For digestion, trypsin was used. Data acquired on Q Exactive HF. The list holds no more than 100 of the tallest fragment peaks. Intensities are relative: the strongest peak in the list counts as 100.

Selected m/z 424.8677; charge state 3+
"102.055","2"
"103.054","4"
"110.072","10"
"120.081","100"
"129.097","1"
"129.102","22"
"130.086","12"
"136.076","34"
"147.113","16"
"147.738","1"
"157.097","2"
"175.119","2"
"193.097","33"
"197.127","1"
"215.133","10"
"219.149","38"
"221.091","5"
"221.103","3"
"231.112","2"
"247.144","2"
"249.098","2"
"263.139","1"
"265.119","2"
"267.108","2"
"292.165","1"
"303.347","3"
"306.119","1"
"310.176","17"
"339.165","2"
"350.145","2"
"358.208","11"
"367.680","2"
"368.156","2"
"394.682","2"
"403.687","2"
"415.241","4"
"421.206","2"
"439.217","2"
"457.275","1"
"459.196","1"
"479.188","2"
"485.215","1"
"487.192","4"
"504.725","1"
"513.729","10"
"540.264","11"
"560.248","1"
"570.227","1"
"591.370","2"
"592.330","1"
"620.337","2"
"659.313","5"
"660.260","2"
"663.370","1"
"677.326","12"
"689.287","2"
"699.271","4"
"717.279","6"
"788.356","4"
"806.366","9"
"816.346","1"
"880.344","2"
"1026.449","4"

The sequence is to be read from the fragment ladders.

The neutral mass is 1271.581 Da for the 3+ precursor at m/z 424.8677.

The y ladder begins at 19.018 (water plus a proton) and is read from the C-terminus:
y1 147.113: +128.095 = K
y2 310.176: +163.063 = Y
y3 439.217: +129.041 = E
y4 540.264: +101.047 = T
y5 677.326: +137.062 = H
y6 806.366: +129.040 = E
y8 1026.449: +220.083 = a gap that may be G + Y (this step gives no order)
MH+ exceeds the last y ion by 246.14, corresponding to a gap that may be F + V (this step gives no order)

Reading, N- to C-terminus: [246.14 Da][220.083 Da]EHTEYK (unresolved stretches are given as masses).

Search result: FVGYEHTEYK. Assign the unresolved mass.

FV accounts for the 246.14 gap (calc. 246.137).
GY accounts for the 220.083 gap (calc. 220.085).
Calculated mass 1271.582 Da; observed 1271.581 Da.

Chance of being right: 0.99
Fragment ions:
120.081: imm F
219.149: a2+
136.076: imm Y
193.097: int. GY-CO
129.102: y1-H2O+
310.176: y2+
147.113: y1+
130.086: y1-NH3+
677.326: y5+
540.264: y4+
513.729: y8++
110.072: imm H
806.366: y6+
221.091: int. GY
659.313: y5-H2O+
487.192: int. GYEH
788.356: y6-H2O+
1026.449: y8+
267.108: int. EH
339.165: y5++
421.206: y3-H2O+
157.097: int. VG
439.217: y3+
247.144: b2+
102.055: imm E
249.098: int. EH-H2O
394.682: y6-H2O++
368.156: int. EHT
403.687: y6++
350.145: int. EHT-H2O
485.215: y7++
504.725: y8-H2O++
292.165: y2-H2O+